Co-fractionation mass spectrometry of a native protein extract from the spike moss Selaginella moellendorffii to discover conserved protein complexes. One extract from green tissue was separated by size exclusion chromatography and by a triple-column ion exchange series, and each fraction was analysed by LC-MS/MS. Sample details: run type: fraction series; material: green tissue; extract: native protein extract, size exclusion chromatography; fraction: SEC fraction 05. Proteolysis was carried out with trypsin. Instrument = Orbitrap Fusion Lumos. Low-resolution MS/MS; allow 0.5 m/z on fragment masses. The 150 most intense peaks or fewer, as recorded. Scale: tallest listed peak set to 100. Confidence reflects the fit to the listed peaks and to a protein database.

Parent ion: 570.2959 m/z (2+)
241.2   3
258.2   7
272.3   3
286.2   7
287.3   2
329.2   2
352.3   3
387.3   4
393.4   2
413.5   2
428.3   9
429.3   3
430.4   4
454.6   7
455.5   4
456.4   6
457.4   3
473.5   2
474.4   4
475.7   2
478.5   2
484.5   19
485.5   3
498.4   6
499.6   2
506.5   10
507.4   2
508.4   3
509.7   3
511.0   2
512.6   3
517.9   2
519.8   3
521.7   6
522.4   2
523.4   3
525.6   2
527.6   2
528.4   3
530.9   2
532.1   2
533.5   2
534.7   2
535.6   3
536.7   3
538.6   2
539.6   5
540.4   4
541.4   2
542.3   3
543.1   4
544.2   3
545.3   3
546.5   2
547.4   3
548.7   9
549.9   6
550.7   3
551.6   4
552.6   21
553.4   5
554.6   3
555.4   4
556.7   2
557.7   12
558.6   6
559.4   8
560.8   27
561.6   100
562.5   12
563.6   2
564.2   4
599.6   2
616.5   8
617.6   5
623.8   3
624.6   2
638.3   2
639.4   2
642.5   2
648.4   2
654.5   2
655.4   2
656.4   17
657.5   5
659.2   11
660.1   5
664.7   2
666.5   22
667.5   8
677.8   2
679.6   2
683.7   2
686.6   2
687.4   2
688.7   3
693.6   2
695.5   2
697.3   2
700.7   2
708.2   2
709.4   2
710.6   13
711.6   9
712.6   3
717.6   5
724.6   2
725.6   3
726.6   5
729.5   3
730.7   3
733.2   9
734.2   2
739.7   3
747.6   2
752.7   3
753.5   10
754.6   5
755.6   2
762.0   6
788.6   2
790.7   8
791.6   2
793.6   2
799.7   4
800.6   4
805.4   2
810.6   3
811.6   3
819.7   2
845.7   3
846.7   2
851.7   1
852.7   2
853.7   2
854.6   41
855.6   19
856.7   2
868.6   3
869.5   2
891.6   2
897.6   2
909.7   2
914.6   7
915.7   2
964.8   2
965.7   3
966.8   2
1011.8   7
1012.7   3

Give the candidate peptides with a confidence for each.
1. WVTSPAPEPR: 99%

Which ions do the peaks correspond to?
* 561.6 = precursor-H2O²⁺
* 854.6 = y8
* 666.5 = y6
* 855.6 = y8 iso1
* 753.5 = y7
* 667.5 = y6 iso1
* 286.2 = b2
* 498.4 = y4
* 456.4 = b4-H2O
* 754.6 = y7 iso1
* 387.3 = b3
* 474.4 = b4
* 965.7 = b9
* 272.3 = y2
* 868.6 = b8
* 966.8 = b9 iso1
* 869.5 = b8 iso1

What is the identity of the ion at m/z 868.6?
Ion b8 is the peak at m/z 868.6: the first 8 residues (WVTSPAPE), charge 1+.

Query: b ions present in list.
b2, b3, b4, b8 and b9.

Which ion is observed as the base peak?
m/z 561.6 corresponds to precursor-H2O²⁺, i.e. the whole peptide after loss of water.